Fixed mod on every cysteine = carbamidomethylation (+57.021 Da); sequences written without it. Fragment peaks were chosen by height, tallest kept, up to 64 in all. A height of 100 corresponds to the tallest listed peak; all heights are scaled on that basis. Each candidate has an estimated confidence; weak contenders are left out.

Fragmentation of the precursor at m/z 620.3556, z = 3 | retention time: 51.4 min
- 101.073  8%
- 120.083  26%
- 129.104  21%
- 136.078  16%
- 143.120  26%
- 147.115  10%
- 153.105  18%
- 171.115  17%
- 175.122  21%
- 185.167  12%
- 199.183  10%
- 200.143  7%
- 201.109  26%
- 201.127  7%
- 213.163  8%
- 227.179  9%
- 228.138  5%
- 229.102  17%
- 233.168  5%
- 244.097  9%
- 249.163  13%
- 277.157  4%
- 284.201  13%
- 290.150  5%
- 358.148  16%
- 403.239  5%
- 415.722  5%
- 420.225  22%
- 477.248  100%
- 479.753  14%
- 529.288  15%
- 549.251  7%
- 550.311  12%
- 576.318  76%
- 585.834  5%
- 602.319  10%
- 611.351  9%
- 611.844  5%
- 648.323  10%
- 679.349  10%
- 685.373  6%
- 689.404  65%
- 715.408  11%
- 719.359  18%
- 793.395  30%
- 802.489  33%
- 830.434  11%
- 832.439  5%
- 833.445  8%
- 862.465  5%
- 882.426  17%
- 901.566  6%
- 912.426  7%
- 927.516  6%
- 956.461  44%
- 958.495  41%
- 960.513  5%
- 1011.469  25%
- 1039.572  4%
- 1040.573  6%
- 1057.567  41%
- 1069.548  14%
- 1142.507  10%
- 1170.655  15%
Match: KLSASDIDQVILVGGSTR
Confidence: firm
Mods: none; Formula: C79H139N23O28; Calculated monoisotopic mass: 1858.0160 Da; Taxon: Brochothrix thermosphacta; Observed mass: 1858.045 Da; Cleavage: one end was not made by the enzyme; Order not fixed by the main ion series: K1-D6, G15-T17
Labelled peaks:
- 101.073  8% (imm(Q))
- 120.083  26% (n/a)
- 129.104  21% (n/a)
- 136.078  16% (n/a)
- 143.120  26% (n/a)
- 147.115  10% (n/a)
- 153.105  18% (n/a)
- 171.115  17% (n/a)
- 175.122  21% (y(1))
- 185.167  12% (int(VI-CO))
- 199.183  10% (int(IL-CO))
- 200.143  7% (int(QV-CO))
- 201.109  26% (n/a)
- 201.127  7% (int(LS))
- 213.163  8% (int(VI))
- 227.179  9% (int(IL))
- 228.138  5% (int(QV))
- 229.102  17% (n/a)
- 233.168  5% (n/a)
- 244.097  9% (int(DQ))
- 249.163  13% (n/a)
- 277.157  4% (n/a)
- 284.201  13% (n/a)
- 290.150  5% (n/a)
- 358.148  16% (n/a)
- 403.239  5% (n/a)
- 415.722  5% (b(8)++)
- 420.225  22% (y(4))
- 477.248  100% (y(5))
- 479.753  14% (b(9)++)
- 529.288  15% (b(10)++)
- 549.251  7% (n/a)
- 550.311  12% (n/a)
- 576.318  76% (y(6))
- 585.834  5% (b(11)++)
- 602.319  10% (b(6))
- 611.351  9% (n/a)
- 611.844  5% (n/a)
- 648.323  10% (n/a)
- 679.349  10% (n/a)
- 685.373  6% (n/a)
- 689.404  65% (y(7))
- 715.408  11% (b(7))
- 719.359  18% (n/a)
- 793.395  30% (n/a)
- 802.489  33% (y(8))
- 830.434  11% (b(8))
- 832.439  5% (n/a)
- 833.445  8% (n/a)
- 862.465  5% (n/a)
- 882.426  17% (n/a)
- 901.566  6% (y(9))
- 912.426  7% (n/a)
- 927.516  6% (n/a)
- 956.461  44% (n/a)
- 958.495  41% (b(9))
- 960.513  5% (n/a)
- 1011.469  25% (n/a)
- 1039.572  4% (n/a)
- 1040.573  6% (n/a)
- 1057.567  41% (b(10))
- 1069.548  14% (n/a)
- 1142.507  10% (n/a)
- 1170.655  15% (b(11))

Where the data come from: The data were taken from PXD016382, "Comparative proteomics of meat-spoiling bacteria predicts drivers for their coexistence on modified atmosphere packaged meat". The proteins underwent trypsin digestion. MS instrument: Q Exactive HF-X | fragmentation: HCD.